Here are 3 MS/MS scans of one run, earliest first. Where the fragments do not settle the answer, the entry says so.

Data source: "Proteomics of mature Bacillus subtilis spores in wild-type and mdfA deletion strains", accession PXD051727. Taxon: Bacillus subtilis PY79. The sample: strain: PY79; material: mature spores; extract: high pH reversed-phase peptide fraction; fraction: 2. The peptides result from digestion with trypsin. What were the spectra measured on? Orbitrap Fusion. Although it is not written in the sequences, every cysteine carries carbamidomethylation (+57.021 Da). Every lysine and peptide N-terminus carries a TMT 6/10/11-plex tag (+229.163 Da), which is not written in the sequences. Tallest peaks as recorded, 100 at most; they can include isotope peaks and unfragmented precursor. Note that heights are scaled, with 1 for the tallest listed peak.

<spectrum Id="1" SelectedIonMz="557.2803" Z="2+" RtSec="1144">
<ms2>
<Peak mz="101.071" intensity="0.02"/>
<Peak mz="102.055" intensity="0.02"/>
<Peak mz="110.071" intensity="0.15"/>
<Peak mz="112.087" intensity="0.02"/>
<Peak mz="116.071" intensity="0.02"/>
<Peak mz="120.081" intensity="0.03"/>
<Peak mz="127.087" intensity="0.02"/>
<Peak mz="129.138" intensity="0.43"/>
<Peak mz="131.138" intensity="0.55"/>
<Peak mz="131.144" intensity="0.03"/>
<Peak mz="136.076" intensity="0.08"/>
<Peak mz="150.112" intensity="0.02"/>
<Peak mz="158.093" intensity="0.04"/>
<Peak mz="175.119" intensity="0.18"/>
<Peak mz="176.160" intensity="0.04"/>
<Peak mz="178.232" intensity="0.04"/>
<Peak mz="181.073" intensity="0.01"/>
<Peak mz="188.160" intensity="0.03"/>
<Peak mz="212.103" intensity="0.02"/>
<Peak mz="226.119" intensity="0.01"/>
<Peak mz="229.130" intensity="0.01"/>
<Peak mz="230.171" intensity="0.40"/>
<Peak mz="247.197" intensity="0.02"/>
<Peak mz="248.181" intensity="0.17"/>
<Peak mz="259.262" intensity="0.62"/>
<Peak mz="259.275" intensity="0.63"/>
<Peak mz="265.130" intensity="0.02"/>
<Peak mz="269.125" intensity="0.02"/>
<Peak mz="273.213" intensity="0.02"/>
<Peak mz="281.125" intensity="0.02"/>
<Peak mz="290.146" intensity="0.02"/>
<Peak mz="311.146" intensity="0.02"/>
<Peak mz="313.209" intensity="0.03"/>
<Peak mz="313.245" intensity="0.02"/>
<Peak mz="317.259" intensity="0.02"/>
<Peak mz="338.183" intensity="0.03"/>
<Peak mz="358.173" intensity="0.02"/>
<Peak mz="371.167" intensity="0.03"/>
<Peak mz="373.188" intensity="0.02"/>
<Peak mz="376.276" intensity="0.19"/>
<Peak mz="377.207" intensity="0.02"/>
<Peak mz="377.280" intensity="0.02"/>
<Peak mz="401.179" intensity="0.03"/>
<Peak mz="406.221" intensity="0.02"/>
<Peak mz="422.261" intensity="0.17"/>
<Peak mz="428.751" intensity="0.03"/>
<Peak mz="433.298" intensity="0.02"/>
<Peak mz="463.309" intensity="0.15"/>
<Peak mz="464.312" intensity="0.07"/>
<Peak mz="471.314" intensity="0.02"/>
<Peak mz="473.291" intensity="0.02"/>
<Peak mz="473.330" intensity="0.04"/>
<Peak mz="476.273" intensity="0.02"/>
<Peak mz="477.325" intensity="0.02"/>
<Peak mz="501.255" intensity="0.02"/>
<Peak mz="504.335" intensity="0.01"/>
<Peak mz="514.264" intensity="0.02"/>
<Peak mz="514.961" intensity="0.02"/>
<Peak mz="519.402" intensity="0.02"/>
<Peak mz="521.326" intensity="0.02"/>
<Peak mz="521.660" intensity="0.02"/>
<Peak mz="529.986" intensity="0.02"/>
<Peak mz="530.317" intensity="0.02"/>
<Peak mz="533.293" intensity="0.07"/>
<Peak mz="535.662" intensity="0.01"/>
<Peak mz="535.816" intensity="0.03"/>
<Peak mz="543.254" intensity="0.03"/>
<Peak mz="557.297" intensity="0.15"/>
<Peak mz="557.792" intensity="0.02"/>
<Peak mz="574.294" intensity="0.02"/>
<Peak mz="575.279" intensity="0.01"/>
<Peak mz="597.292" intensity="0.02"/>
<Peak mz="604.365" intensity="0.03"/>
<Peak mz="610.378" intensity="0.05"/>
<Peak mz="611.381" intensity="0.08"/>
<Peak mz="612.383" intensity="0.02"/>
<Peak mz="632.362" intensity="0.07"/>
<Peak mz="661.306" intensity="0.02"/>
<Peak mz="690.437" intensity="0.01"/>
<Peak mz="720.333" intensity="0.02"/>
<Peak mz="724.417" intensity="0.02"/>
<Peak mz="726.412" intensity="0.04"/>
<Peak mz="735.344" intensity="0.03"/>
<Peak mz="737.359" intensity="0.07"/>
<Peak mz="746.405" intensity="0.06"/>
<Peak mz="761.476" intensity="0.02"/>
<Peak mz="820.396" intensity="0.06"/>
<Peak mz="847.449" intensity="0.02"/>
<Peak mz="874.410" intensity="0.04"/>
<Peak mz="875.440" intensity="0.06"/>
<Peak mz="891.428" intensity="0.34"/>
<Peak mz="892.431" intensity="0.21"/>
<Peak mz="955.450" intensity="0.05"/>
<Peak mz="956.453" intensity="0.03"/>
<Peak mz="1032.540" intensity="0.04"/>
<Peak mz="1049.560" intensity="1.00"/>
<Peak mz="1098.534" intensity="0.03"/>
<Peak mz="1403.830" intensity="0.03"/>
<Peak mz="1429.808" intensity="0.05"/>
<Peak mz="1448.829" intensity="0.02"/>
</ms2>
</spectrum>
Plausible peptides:
* M[+15.9949]YGVNER (prob. 60%)
Precursor neutral mass: 1112.546 Da
Peak assignments: {"131.14": "reporter", "129.14": "reporter", "230.17": "tag ion", "175.12": "y1+", "136.08": "Imm-Y", "533.29": "b3-CH4SO+", "737.36": "y6+", "632.36": "b4-CH4SO+", "746.41": "b5-CH4SO+", "158.09": "y1-NH3+", "131.14": "reporter", "401.18": "y3-NH3+", "112.09": "Imm-R-NH3", "102.06": "Imm-E", "597.29": "b3+", "574.29": "y5+", "720.33": "y6-NH3+", "377.21": "b1+", "476.27": "b2-CH4SO+"}

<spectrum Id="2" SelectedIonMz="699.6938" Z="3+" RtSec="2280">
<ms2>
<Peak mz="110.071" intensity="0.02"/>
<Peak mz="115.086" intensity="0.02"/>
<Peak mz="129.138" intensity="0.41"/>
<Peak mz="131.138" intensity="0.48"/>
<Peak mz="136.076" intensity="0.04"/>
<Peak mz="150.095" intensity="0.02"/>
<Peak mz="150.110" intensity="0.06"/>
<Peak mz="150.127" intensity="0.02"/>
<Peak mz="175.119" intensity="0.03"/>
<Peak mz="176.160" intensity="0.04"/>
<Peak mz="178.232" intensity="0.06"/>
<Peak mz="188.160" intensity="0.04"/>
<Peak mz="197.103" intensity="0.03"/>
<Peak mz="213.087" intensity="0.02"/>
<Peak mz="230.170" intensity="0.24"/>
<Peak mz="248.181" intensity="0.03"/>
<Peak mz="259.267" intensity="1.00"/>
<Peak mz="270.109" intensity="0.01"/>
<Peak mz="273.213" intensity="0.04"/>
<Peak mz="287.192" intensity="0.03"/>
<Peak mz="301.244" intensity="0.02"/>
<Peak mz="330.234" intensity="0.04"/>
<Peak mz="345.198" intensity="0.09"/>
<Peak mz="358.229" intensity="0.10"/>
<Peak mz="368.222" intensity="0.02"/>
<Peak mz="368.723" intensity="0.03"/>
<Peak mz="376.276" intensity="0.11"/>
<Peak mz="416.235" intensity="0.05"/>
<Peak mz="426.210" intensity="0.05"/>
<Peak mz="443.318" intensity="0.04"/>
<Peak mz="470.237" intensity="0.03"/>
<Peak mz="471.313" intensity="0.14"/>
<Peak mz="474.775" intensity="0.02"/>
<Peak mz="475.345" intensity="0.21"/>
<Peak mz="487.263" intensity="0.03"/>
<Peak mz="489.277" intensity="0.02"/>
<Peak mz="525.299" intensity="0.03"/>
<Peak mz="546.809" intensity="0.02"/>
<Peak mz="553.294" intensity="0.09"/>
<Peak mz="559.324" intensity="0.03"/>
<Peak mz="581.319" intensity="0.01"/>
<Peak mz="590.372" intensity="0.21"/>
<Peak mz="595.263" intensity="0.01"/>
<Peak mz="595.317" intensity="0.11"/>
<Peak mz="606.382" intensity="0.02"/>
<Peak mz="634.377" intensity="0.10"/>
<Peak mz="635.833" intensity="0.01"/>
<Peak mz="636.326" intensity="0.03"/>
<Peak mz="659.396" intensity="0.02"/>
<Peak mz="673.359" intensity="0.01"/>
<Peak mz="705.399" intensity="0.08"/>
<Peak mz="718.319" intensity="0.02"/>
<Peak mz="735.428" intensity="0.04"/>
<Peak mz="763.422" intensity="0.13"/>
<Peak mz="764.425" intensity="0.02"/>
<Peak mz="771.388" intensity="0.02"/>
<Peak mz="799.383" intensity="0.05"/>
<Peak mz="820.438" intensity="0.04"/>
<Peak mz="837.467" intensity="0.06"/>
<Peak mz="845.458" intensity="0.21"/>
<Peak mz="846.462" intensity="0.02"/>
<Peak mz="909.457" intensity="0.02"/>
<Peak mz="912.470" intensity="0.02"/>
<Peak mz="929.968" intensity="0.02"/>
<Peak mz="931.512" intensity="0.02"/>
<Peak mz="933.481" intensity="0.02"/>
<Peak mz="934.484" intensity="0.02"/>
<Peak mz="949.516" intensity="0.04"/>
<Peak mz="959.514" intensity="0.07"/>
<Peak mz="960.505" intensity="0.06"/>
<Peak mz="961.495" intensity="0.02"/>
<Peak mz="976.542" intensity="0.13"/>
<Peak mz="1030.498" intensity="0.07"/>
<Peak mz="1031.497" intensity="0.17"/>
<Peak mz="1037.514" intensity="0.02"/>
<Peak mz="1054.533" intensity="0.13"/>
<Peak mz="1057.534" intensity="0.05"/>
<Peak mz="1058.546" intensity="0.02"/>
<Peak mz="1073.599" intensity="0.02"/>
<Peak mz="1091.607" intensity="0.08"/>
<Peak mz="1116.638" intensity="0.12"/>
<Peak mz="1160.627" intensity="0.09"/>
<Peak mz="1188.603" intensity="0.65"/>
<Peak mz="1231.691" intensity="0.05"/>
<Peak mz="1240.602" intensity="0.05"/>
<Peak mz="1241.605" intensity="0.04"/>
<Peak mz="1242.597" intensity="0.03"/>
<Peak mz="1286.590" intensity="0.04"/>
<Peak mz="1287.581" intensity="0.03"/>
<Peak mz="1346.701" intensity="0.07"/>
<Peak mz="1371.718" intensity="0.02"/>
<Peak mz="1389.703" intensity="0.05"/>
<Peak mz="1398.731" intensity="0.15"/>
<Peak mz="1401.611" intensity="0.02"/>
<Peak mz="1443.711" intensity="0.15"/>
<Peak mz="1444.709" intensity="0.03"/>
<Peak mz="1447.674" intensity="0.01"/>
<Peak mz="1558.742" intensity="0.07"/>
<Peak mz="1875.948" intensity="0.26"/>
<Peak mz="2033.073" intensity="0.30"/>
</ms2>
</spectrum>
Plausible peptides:
* GAIYEGRPN[+0.9840]GM[+15.9949]N[+0.9840]DVK (prob. 98%)
Matched intensity: 41%
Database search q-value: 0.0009
Protein match: Bifunctional malic/malolactic enzyme (ytsJ, O34962)
Organism: Bacillus subtilis
Precursor neutral mass: 2096.060 Da
Peak assignments: {"131.14": "reporter", "129.14": "reporter", "230.17": "tag ion", "590.37": "y3+", "845.46": "y6-CH4SO+", "475.35": "y2+", "1443.71": "b12-CH4SO+", "471.31": "b3+", "763.42": "b5+", "976.54": "b7+", "376.28": "y1+", "634.38": "b4+", "358.23": "b2+", "705.40": "y4+", "1558.74": "b13-CH4SO+", "959.51": "b7-NH3+", "426.21": "internal GRPN[+0.9840]", "1057.53": "y8-CH4SO+", "136.08": "Imm-Y", "820.44": "b6+", "735.43": "a5+", "443.32": "a3+", "330.23": "a2+", "287.19": "b1+", "1444.71": "b12-CH4SO+ iso1", "909.46": "y6+", "1073.60": "b8+", "846.46": "y6-CH4SO+ iso1", "1058.55": "y8-CH4SO+ iso1", "606.38": "a4+", "764.43": "b5+ iso1", "270.11": "internal PN[+0.9840]G"}

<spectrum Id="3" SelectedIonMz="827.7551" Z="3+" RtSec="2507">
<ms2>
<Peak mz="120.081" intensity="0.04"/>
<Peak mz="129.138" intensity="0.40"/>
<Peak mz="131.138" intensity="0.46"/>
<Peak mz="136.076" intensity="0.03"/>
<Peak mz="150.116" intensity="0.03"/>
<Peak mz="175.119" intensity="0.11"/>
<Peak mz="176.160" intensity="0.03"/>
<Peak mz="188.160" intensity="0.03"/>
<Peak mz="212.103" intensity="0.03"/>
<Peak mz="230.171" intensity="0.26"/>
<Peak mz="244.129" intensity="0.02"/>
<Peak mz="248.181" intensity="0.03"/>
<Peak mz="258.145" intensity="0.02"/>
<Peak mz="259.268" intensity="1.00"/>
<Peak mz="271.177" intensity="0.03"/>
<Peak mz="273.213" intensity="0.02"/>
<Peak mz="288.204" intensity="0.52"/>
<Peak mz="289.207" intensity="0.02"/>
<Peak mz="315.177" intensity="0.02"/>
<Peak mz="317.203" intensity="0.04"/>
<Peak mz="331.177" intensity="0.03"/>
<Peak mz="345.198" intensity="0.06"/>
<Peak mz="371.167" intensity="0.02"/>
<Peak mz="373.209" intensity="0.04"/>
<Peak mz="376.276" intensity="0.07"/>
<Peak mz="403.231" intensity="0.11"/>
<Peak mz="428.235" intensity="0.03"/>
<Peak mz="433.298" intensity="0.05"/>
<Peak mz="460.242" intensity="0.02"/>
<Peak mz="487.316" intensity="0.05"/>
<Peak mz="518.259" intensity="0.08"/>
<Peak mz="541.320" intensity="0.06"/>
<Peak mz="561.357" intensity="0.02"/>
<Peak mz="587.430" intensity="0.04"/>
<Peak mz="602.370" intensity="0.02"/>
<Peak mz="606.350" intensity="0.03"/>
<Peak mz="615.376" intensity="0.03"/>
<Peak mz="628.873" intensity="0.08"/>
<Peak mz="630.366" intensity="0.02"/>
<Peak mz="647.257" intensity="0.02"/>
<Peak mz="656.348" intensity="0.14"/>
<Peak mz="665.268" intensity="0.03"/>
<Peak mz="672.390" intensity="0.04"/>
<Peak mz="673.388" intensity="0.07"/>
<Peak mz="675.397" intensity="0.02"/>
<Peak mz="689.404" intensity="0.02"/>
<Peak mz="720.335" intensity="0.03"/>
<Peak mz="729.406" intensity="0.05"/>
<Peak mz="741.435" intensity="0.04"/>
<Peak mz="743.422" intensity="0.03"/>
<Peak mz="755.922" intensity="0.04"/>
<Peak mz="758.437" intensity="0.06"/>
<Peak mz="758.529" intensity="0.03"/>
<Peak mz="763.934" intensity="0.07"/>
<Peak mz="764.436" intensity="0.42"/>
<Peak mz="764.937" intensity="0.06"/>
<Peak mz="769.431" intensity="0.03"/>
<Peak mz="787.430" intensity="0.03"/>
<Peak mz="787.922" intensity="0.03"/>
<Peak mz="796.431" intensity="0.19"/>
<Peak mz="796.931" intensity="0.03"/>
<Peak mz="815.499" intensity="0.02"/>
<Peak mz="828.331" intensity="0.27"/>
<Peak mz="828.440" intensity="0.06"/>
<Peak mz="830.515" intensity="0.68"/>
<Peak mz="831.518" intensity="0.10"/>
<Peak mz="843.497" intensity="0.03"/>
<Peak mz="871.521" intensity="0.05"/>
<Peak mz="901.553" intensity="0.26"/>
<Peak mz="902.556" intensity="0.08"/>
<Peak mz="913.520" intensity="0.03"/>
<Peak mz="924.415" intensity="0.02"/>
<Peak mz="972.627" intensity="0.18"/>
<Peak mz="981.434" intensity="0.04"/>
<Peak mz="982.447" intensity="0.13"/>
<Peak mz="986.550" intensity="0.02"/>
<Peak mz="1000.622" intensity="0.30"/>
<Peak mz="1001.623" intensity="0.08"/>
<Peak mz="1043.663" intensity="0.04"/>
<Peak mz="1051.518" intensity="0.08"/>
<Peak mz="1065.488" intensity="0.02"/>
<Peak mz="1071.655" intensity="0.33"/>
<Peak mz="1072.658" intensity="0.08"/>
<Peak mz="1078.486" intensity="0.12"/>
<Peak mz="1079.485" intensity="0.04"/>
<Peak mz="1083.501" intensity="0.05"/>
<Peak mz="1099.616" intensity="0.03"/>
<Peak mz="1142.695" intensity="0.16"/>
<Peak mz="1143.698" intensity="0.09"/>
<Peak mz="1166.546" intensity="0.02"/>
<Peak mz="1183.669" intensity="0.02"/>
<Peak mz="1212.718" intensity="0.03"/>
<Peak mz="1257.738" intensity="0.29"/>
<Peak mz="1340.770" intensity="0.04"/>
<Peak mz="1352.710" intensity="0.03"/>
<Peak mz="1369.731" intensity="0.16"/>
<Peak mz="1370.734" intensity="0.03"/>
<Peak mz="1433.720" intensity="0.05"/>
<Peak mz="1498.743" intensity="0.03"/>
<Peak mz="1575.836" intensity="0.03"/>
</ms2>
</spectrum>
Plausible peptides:
* KQDAVAANM[+15.9949]PGGFSN[+0.9840]N[+0.9840]DIR (prob. 95%)
Matched intensity: 50%
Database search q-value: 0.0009
Protein match: Spore cortex-lytic enzyme (sleB, P50739)
Organism: Bacillus subtilis
Precursor neutral mass: 2480.243 Da
Peak assignments: {"830.52": "b3+", "288.20": "y2+", "131.14": "reporter", "129.14": "reporter", "1071.66": "b6+", "1000.62": "b5+", "901.55": "b4+", "230.17": "tag ion", "972.63": "a5+", "1142.70": "b7+", "1078.49": "y10+", "403.23": "y3+", "175.12": "y1+", "831.52": "b3+ iso1", "1143.70": "b7+ iso1", "518.26": "y4+", "902.56": "b4+ iso1", "1072.66": "b6+ iso1", "1001.62": "b5+ iso1", "628.87": "b8++", "1043.66": "a6+", "1079.49": "y10+ iso1", "120.08": "Imm-F", "981.43": "y9+", "587.43": "b1+", "212.10": "internal PGG", "271.18": "y2-NH3+", "924.42": "y8+", "289.21": "y2+ iso1"}